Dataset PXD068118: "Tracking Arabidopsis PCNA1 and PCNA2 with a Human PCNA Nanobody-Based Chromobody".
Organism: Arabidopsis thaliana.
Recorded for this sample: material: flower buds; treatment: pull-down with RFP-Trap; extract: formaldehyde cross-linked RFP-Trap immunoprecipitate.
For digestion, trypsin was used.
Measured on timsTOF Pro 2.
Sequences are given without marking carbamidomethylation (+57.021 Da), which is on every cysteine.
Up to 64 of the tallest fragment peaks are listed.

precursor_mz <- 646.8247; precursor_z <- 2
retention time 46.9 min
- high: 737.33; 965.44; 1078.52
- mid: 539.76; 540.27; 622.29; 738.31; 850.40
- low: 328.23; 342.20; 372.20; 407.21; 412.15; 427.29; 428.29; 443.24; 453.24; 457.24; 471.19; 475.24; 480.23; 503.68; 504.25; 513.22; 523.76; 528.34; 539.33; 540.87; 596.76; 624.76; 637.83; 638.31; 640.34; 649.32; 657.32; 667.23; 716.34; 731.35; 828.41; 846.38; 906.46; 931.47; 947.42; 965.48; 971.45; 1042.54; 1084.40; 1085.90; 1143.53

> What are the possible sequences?
TLLDIDNTRMT (prob. 99%)

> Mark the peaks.
* 328.23 = b3
* 342.20 = internal-LLD
* 407.21 = y3
* 443.24 = b4
* 539.76 = y9 2+
* 622.29 = y5
* 637.83 = precursor-H2O 2+
* 638.31 = precursor-NH3 2+
* 737.33 = y6
* 850.40 = y7
* 947.42 = y8-H2O
* 965.44 = y8
* 1042.54 = b9
* 1078.52 = y9

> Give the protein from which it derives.
Keratin, type I cytoskeletal 9 (KRT9, P35527, Homo sapiens), residues 225 to 235.

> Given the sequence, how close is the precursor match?
The m/z calculates to 646.8294, so the error is -7.2 ppm.

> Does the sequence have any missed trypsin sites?
The number of missed sites is 1: after R9.

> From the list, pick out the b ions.
b3, b4 and b9.